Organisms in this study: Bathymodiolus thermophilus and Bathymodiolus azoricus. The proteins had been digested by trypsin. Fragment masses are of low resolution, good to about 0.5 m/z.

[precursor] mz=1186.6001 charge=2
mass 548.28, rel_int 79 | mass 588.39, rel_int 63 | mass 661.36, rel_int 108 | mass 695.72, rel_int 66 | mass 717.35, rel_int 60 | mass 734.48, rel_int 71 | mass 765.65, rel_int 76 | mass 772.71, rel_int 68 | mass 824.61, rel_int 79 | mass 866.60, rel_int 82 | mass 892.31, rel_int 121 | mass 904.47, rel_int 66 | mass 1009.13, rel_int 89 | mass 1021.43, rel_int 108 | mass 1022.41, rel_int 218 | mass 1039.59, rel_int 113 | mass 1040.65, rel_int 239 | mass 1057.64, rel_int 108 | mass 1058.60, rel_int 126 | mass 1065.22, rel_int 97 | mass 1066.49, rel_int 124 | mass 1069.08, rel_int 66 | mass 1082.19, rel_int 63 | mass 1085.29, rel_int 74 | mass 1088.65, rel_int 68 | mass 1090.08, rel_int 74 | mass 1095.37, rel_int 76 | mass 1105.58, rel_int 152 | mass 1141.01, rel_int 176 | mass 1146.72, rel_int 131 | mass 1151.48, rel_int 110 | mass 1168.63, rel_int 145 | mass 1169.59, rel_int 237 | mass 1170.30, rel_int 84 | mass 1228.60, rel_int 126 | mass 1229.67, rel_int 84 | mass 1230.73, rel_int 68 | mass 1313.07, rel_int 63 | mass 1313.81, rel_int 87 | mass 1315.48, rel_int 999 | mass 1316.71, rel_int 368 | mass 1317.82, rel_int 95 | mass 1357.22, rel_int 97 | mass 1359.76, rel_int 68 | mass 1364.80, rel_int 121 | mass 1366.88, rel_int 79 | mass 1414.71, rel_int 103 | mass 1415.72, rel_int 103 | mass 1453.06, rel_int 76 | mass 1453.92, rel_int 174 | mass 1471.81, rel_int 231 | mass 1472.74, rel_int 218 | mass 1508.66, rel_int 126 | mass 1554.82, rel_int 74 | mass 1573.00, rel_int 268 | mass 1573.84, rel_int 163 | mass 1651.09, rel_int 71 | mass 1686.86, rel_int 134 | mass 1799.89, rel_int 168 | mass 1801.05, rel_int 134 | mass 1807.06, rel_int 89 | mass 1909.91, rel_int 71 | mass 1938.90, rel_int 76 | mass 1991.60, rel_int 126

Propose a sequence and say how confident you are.
ALSTSINLTGVSSTDTYINASEK
Confidence in the match: 98%
Next best: none

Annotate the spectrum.
548.28 (y5+); 661.36 (y6+); 772.71 (a8+); 824.61 (y7+); 1022.41 (y9-H2O+); 1039.59 (b11-H2O+); 1040.65 (y9+); 1057.64 (b11+); 1151.48 (y22++); 1228.60 (y11+); 1229.67 (y11+ isotope); 1315.48 (y12+); 1414.71 (y13+); 1415.72 (y13+ isotope); 1471.81 (y14+); 1472.74 (y14+ isotope); 1554.82 (y15-H2O+); 1573.00 (y15+); 1573.84 (y15+ isotope); 1799.89 (y17+); 1801.05 (y17+ isotope); 1807.06 (b18-H2O+); 1938.90 (b19+)